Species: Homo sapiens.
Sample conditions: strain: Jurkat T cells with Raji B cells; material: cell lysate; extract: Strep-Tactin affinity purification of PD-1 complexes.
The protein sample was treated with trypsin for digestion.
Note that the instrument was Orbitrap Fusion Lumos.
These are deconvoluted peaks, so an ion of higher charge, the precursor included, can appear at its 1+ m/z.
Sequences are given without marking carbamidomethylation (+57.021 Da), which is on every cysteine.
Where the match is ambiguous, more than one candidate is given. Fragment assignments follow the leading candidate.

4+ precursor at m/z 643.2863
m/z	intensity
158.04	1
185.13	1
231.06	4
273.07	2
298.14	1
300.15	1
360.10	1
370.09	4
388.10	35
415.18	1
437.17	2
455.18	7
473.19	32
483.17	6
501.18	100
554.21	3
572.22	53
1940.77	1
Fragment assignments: nothing assigned
Suggested sequence: no reliable match